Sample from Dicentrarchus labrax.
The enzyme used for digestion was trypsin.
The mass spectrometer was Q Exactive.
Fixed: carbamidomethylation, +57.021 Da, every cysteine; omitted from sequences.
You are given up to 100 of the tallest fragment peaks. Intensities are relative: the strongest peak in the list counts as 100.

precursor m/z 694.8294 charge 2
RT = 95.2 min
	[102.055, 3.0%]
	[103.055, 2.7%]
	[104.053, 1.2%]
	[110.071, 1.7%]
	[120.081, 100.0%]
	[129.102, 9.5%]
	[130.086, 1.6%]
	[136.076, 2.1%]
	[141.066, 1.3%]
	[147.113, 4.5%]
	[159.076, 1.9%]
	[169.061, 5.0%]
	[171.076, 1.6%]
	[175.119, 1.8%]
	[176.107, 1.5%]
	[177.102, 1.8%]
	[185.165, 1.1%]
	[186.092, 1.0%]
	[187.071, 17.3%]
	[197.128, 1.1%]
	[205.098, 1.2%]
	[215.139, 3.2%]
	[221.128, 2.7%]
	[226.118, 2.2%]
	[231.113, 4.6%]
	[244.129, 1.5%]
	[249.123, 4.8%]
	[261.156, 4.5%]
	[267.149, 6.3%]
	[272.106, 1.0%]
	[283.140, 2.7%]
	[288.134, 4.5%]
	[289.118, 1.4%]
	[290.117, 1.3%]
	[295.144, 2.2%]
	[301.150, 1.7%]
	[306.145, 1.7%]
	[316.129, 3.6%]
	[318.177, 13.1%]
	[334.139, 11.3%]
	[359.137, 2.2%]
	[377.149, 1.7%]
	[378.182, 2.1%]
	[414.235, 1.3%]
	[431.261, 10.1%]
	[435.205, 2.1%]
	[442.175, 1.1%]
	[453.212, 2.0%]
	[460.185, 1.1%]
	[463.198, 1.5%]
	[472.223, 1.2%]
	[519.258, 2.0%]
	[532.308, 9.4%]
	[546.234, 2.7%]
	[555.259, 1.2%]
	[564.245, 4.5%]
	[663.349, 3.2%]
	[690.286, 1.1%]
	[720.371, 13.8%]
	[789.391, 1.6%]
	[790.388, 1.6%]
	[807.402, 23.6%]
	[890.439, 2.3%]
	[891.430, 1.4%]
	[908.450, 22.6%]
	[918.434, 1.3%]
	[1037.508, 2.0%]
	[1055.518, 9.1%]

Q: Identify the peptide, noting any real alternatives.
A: EGFFTSGMTLGNK
How sure: 99%
Other possibilities: none close

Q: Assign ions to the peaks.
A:
m/z 120.081: imm F
m/z 807.402: y8
m/z 908.450: y9
m/z 187.071: b2
m/z 720.371: y7
m/z 318.177: y3
m/z 334.139: b3
m/z 431.261: y4
m/z 129.102: y1-18
m/z 532.308: y5
m/z 1055.518: y10
m/z 267.149: FF-28 internal
m/z 169.061: b2-18
m/z 249.123: FT internal
m/z 231.113: FT-18 internal
m/z 564.245: b5-18
m/z 261.156: y2
m/z 147.113: y1
m/z 316.129: b3-18
m/z 663.349: y6
m/z 215.139: TL internal
m/z 102.055: a1
m/z 221.128: FT-28 internal
m/z 890.439: y9-18
m/z 295.144: FF internal
m/z 1037.508: y10-18
m/z 519.258: y10-18(2+)
m/z 453.212: GFFT internal
m/z 159.076: a2
m/z 177.102: GF-28 internal
m/z 377.149: TSGM internal
m/z 306.145: a3
m/z 301.150: y3-17
m/z 790.388: y8-18+i
m/z 130.086: y1-17
m/z 789.391: y8-18
m/z 244.129: y2-17
m/z 463.198: b4-18
m/z 891.430: y9-17
m/z 290.117: GMT internal
m/z 414.235: y4-17
m/z 205.098: GF internal
m/z 104.053: imm M
m/z 197.128: TL-18 internal
m/z 272.106: GMT-18 internal

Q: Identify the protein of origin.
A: Profilin (LOC127349888, A0A8C4DXK7), residues 56 to 68.

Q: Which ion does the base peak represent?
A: What appears at m/z 120.081 is imm F, namely the immonium ion of phenylalanine.

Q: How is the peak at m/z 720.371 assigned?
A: That's y7 at m/z 720.371, in other words the last 7 residues (GMTLGNK), charge 1+.

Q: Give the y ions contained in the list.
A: y1, y2, y3, y4, y5, y6, y7, y8, y9 and y10.